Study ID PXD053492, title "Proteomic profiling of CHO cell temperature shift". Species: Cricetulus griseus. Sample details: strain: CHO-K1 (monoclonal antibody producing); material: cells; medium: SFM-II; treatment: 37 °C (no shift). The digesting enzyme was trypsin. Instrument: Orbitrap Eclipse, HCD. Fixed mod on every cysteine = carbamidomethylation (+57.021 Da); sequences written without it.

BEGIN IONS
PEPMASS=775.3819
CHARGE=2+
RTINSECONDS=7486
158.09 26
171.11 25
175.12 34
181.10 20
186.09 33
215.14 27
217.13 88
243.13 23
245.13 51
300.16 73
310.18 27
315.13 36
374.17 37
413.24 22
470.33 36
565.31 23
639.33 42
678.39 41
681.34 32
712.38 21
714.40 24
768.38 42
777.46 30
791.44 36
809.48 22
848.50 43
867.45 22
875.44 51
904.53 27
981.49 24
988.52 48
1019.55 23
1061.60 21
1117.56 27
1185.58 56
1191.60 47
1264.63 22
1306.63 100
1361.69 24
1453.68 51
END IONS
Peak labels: 175.12: y_1 | 712.38: y_5 | 875.44: y_6 | 988.52: y_7 | 1117.56: y_8 | 1264.63: y_9 | 1361.69: y_10 | 681.34: y_10++ | 158.09: y_1-NH3
Rank 1: TSPFELYQYFVR
Certainty: 0.99
Mods: none | Chemical formula: C75H104N16O20 | Monoisotopic mass: 1548.7613 Da | Precursor mass error: -7.8 ppm | Explained intensity: 20% | Backbone bonds with an ion: 7 of 11 | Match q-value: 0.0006
Apparently also in the isolation window: LGEIVTTIPTIGFNVETVEYK [z=3] - 171.11: b_2 | 300.16: b_3 | 310.18: y_2 | 413.24: b_4 | 639.33: y_5 | 714.40: b_7 | 768.38: y_6 | 981.49: y_8